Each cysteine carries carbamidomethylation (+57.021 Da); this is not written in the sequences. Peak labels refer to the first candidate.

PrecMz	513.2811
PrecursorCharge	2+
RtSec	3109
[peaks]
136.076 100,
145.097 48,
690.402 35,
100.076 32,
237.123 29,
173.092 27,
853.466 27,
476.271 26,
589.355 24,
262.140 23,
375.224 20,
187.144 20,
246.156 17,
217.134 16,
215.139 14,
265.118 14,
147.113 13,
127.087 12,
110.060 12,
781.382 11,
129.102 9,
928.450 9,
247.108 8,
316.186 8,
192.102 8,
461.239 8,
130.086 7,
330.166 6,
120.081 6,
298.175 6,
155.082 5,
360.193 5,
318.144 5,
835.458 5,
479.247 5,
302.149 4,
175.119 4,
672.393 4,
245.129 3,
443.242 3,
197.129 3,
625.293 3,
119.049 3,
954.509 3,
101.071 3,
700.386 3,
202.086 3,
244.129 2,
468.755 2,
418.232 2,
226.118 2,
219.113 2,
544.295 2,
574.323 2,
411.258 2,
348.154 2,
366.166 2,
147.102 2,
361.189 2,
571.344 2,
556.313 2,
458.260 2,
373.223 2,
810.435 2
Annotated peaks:
m/z 147.113: y1
m/z 262.140: y2
m/z 375.224: y3
m/z 476.271: y4
m/z 589.355: y5
m/z 690.402: y6
m/z 853.466: y7
m/z 954.509: y8
m/z 173.092: b2
m/z 129.102: y1-H2O
m/z 130.086: y1-NH3
m/z 244.129: y2-H2O
m/z 458.260: y4-H2O
m/z 571.344: y5-H2O
m/z 672.393: y6-H2O
m/z 835.458: y7-H2O
m/z 418.232: y7-H2O 2+
m/z 468.755: y8-H2O 2+
m/z 155.082: b2-H2O
m/z 318.144: b3-H2O
m/z 145.097: a2
m/z 187.144: internal TL-CO
m/z 197.129: internal TL-H2O
m/z 215.139: internal TL
m/z 237.123: internal TY-CO
m/z 247.108: internal TY-H2O
m/z 265.118: internal TY
m/z 298.175: internal TLT-H2O
m/z 316.186: internal TLT
m/z 330.166: internal TLD
m/z 348.154: internal TYT-H2O
m/z 366.166: internal TYT
m/z 479.247: internal TYTL
m/z 136.076: imm(Y)
Peptide call: ATYTLTLDK
Posterior probability: 99%
PTMs: none
Formula: C46H76N10O16
Theoretical neutral mass: 1024.5441 Da
Order not fixed by the main ion series: none

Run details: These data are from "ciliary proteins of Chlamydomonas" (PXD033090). Species of origin: Chlamydomonas reinhardtii. Proteins were proteolysed with trypsin. Instrument used: Q Exactive HF. Fragmentation used: HCD.